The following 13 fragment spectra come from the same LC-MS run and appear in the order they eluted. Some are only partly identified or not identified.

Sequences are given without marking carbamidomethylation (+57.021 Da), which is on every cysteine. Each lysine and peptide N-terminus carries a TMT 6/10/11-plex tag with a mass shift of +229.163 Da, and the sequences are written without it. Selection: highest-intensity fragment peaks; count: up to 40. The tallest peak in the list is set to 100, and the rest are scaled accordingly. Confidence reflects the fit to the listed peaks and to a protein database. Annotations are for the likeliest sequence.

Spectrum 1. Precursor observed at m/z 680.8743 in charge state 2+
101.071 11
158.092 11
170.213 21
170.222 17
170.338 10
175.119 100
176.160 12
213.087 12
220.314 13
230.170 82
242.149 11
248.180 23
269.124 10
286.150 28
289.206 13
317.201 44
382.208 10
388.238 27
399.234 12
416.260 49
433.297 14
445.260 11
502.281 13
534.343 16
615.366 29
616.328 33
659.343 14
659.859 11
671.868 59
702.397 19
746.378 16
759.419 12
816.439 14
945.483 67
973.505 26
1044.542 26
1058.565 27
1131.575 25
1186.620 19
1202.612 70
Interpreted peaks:
175.119 y1 +R
416.260 y3 +LQ
659.343 y6 +GGE
746.378 y7 +S
973.505 y10 +GGL
1044.542 y11 +A
317.201 b1 +S
388.238 b2 +A
445.260 b3 +G
502.281 b4 +G
615.366 b5 +L
702.397 b6 +S
759.419 b7 +G
816.439 b8 +G
945.483 b9 +E
1058.565 b10 +L
1186.620 b11 +Q
158.092 y1-NH3
286.150 y2-NH3
399.234 y3-NH3
289.206 a1
671.868 precursor-H2O++
242.149 internal LQ
101.071 imm. Q
230.170 tag ion
Possible identities:
* SAGGLSGGELQR: almost certain
Error: +2.3 ppm
Neutral mass: 1359.734 Da

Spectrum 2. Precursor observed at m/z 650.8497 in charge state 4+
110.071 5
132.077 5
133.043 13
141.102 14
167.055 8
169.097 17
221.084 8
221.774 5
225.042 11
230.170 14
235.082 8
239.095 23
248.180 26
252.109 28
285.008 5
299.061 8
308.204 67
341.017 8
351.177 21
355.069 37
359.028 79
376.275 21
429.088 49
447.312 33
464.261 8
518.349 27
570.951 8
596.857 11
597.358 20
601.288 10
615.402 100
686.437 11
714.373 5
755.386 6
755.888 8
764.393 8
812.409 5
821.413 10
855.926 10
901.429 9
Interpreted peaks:
376.275 y1 +K
447.312 y2 +A
518.349 y3 +A
615.402 y4 +P
308.204 y4++
686.437 y5 +A
764.393 b12++
821.413 b13++ +N
901.429 b14++ +C
755.386 b12-H2O++
812.409 b13-H2O++
141.102 internal AP-CO
169.097 internal AP
110.071 imm. H
133.043 imm. C(cam)
230.170 tag ion
755.888 b12-H2O++ isotope
Possible identities:
* NHVIISNASCTTNCLAPAAK: highly likely
Error: +3.1 ppm
Protein: Glyceraldehyde-3-phosphate dehydrogenase (gap, A0A6P1ZJK8)
Neutral mass: 2599.370 Da

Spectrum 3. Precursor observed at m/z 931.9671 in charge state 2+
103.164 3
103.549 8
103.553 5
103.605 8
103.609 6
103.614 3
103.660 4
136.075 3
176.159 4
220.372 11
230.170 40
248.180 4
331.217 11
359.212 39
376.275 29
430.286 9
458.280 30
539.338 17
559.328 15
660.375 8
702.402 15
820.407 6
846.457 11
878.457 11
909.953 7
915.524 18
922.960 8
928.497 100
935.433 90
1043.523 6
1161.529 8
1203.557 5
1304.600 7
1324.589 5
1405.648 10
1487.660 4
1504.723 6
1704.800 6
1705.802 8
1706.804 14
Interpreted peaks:
376.275 y1 +K
539.338 y2 +Y
702.402 y3 +Y
928.497 y5 +PE
1043.523 y6 +D
1203.557 y7 +C
1304.600 y8 +T
1405.648 y9 +T
1504.723 y10 +V
359.212 b1 +E
458.280 b2 +V
559.328 b3 +T
660.375 b4 +T
820.407 b5 +C
935.433 b6 +D
1161.529 b8 +PE
1324.589 b9 +Y
1487.660 b10 +Y
331.217 a1
430.286 a2
922.960 precursor-H2O++
136.075 imm. Y
230.170 tag ion
Possible identities:
* EVTTCDPEYYK: almost certain
Error: +1.2 ppm
Protein: Leucine--tRNA ligase (leuS, A0ABX6NDF9)
Neutral mass: 1861.920 Da

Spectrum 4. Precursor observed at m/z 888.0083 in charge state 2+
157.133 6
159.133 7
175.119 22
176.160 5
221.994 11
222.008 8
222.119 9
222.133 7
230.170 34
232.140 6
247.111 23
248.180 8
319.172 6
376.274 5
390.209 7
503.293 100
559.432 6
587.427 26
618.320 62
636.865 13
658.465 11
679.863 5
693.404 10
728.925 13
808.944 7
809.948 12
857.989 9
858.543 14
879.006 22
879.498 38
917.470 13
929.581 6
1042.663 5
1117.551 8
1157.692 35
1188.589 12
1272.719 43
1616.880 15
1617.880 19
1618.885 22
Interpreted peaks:
175.119 y1 +R
232.140 y2 +G
319.172 y3 +S
390.209 y4 +A
503.293 y5 +L
618.320 y6 +D
917.470 y9 +AID
1117.551 y11 +AE
1188.589 y12 +A
587.427 b1 +K
658.465 b2 +A
858.543 b4 +AE
929.581 b5 +A
1042.663 b6 +I
1157.692 b7 +D
1272.719 b8 +D
636.865 b8++
693.404 b9++ +L
728.925 b10++ +A
559.432 a1
879.006 precursor-H2O++
879.498 precursor-NH3++
230.170 tag ion
Possible identities:
* KAAEAIDDLASGR: almost certain
Error: +1.7 ppm
Neutral mass: 1774.002 Da

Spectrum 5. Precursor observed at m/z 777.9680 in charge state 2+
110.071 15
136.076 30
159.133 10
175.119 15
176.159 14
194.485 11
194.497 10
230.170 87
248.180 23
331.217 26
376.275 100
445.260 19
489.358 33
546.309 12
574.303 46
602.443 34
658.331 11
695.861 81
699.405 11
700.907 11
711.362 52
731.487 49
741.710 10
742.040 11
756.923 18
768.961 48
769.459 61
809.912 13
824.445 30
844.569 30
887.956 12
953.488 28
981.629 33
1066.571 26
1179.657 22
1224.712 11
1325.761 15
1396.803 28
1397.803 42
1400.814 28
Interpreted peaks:
376.275 y1 +K
489.358 y2 +L
602.443 y3 +L
731.487 y4 +E
844.569 y5 +I
981.629 y6 +H
1224.712 y8 +NE
331.217 b1 +T
445.260 b2 +N
574.303 b3 +E
711.362 b4 +H
824.445 b5 +I
953.488 b6 +E
1066.571 b7 +L
1179.657 b8 +L
546.309 a3
768.961 precursor-H2O++
769.459 precursor-NH3++
110.071 imm. H
230.170 tag ion
Possible identities:
* TNEHIELLK: almost certain
Error: +2.0 ppm
Protein: Acetyl-coenzyme A carboxylase carboxyl transferase subunits beta/alpha (DQK91_13290, A0A6P1ZHS4)
Neutral mass: 1553.921 Da

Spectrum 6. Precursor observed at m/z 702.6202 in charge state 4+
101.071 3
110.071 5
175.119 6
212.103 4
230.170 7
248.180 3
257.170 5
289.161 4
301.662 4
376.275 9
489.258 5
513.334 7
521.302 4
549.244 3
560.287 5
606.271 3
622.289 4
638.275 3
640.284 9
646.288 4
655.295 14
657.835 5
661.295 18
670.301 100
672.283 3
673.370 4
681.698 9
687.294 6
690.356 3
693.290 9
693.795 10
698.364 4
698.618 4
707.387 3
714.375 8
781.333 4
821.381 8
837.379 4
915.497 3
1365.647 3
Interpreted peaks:
175.119 y1 +R
560.287 b3 +ESN
673.370 b4 +I
698.364 precursor-NH3++++
101.071 imm. Q
110.071 imm. H
230.170 tag ion
698.618 precursor-NH3++++ isotope
Possible identities:
* ESNITGGEAGGITQHIGAYHVLTPR: about even
Neutral mass: 2806.452 Da

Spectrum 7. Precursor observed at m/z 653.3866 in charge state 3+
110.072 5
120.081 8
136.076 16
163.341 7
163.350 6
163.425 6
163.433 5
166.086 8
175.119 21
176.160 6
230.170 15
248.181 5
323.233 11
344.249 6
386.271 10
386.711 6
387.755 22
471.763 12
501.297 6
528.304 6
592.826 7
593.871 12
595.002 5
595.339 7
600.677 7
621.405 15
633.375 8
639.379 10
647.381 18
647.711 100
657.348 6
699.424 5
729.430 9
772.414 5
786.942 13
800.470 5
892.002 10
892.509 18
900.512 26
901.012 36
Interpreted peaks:
175.119 y1 +R
323.233 y3++ +IK
387.755 y4++ +E
593.871 y8++
729.430 y11++ +AAE
786.942 y12++ +D
386.271 b1 +R
501.297 b2 +D
772.414 b5 +AAE
386.711 b5++
471.763 b7++ +VA
528.304 b8++ +L
592.826 b9++ +E
657.348 b10++ +E
647.381 precursor-H2O+++
647.711 precursor-NH3+++
230.170 tag ion
Possible identities:
* RDAAEVALEEIKR: almost certain
Error: +0.9 ppm
Protein: Iron-containing alcohol dehydrogenase (DQK91_21595, A0A6P1Z9T4)
Neutral mass: 1957.138 Da

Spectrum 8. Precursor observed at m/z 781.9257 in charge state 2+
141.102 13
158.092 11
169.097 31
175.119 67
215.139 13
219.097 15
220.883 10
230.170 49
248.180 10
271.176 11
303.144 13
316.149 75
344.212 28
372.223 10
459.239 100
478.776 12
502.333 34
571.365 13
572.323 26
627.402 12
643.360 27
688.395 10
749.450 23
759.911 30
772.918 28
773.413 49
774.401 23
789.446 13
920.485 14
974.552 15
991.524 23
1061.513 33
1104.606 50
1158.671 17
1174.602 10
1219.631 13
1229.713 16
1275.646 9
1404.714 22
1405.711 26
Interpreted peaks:
175.119 y1 +R
502.333 y4 +ITL
688.395 y6 +GE
789.446 y7 +T
920.485 y8 +M
991.524 y9 +A
1104.606 y10 +L
1219.631 y11 +D
344.212 b1 +N
459.239 b2 +D
572.323 b3 +L
643.360 b4 +A
774.401 b5 +M
1061.513 b8 +TGE
1174.602 b9 +I
1275.646 b10 +T
158.092 y1-NH3
271.176 y2-NH3
372.223 y3-NH3
772.918 precursor-H2O++
773.413 precursor-NH3++
215.139 internal IT
230.170 tag ion
Possible identities:
* NDLAMTGEITLR: almost certain
Error: +2.0 ppm
Protein: Lon protease (lon, A0ABX6NC79)
Neutral mass: 1561.837 Da

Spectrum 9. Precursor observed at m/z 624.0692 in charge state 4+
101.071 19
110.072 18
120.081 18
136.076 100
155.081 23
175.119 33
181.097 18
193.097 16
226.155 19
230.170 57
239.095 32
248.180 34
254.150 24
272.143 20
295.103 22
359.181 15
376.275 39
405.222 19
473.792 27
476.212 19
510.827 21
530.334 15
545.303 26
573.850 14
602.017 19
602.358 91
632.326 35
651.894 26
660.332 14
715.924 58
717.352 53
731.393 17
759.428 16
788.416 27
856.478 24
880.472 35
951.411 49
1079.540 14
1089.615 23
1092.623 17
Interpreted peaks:
175.119 y1 +R
545.303 y4 +LQE
660.332 y5 +D
717.352 y6 +G
359.181 y6++
632.326 b4
731.393 b5 +V
788.416 b6 +G
1079.540 b8 +YQ
101.071 imm. Q
136.076 imm. Y
230.170 tag ion
Possible identities:
* M[+15.9949]PSAVGYQPTLGTDLGDLQER: highly likely
Error: +2.3 ppm
Protein: ATP synthase subunit beta (atpD, A0A6P1ZNR4)
Neutral mass: 2492.248 Da

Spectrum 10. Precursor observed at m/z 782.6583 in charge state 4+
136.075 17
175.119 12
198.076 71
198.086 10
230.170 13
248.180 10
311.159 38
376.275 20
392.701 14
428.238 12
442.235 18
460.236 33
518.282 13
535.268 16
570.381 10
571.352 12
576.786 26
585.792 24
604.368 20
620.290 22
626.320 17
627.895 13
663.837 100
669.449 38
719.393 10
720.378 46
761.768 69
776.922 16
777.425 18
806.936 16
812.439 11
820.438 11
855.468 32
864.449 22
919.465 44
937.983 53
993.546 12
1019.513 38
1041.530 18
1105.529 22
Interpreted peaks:
175.119 y1 +R
919.465 y8
460.236 y8++
1105.529 y10 +GE
392.701 b5++
442.235 b6++ +V
535.268 b8++ +GE
585.792 b9++ +T
663.837 b11++ +VG
720.378 b12++ +I
776.922 b13++ +I
812.439 b14++ +A
855.468 y8-CH4SO
428.238 y8-CH4SO++
1041.530 y10-CH4SO
576.786 b9-H2O++
626.320 b10-H2O++
230.170 tag ion
777.425 b13++ isotope
Possible identities:
* GHM[+15.9949]VNVGETVGIIAAQSIGEPGTQLTM[+15.9949]R: highly likely
Error: +1.2 ppm
Protein: DNA-directed RNA polymerase subunit beta' (rpoC, A0A6P1ZI03)
Neutral mass: 3126.604 Da

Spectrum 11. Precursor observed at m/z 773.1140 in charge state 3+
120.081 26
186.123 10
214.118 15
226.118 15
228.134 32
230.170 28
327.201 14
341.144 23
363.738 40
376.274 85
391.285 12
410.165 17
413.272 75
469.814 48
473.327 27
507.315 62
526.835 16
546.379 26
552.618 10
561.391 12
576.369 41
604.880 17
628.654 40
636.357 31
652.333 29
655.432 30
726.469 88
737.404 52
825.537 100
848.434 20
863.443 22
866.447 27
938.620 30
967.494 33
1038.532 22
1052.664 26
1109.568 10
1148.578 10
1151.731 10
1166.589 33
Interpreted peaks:
376.274 y1 +K
507.315 y2 +M
636.357 y3 +E
737.404 y4 +T
866.447 y5 +E
967.494 y6 +T
1038.532 y7 +A
1109.568 y8 +A
1166.589 y9 +G
655.432 b5
726.469 b6 +A
825.537 b7 +V
938.620 b8 +I
1052.664 b9 +N
1151.731 b10 +V
848.434 y5-H2O
1148.578 y9-H2O
186.123 internal NV-CO
214.118 internal NV
228.134 internal IN
327.201 internal VIN
230.170 tag ion
Possible identities:
* IVGGVAVINVGAATETEMK: almost certain
Error: +3.2 ppm
Protein: Chaperonin GroEL (groL, A0A6P1ZMB9)
Neutral mass: 2316.320 Da

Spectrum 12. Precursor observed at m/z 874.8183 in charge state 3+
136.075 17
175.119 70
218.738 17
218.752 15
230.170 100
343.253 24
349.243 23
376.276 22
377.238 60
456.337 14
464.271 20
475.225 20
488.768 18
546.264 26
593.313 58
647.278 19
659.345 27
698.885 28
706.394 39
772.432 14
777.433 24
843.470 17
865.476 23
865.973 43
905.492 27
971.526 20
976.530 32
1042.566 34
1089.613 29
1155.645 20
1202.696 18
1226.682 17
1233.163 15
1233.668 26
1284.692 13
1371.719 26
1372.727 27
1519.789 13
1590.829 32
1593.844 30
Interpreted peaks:
175.119 y1 +R
698.885 y9++
343.253 b1 +L
456.337 b2 +L
1226.682 b10
1371.719 b11-H2O
136.075 imm. Y
230.170 tag ion
1372.727 b11-H2O isotope
Possible identities:
* LLGLELGADDYICKPFSPR: about even
* FSEIANLKGEQMNLAAGTIR via the M+1 peak: less likely
Neutral mass: 2621.433 Da

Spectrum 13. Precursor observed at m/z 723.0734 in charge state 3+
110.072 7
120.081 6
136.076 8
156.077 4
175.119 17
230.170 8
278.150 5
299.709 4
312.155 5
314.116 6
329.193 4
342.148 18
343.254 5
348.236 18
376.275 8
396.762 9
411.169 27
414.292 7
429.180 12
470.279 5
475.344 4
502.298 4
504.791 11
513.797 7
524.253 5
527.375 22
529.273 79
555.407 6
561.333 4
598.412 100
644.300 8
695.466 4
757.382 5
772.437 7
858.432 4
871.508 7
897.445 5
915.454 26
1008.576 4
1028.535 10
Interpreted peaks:
175.119 y1 +R
529.273 y4 +PQE
644.300 y5 +D
757.382 y6 +L
858.432 y7 +T
915.454 y8 +G
1028.535 y9 +L
414.292 b2 +AL
527.375 b3 +I
598.412 b4 +A
695.466 b5 +P
897.445 y8-H2O
1008.576 b8-H2O
342.148 internal PPM[+15.9949]
429.180 internal PPM[+15.9949]S
230.170 tag ion
Possible identities:
* ALIAPPM[+15.9949]SLLGTLDPQER: almost certain
Error: +2.9 ppm
Neutral mass: 2166.198 Da

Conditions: The sample is from Oceanidesulfovibrio marinus. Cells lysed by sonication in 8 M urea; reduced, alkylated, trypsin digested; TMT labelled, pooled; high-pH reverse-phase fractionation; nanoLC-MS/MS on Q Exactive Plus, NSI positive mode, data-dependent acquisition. Sample details: run type: fraction series; strain: CS1; material: cells. The protein sample was treated with trypsin for digestion. For these measurements the instrument was Q Exactive Plus and fragmentation was done by HCD.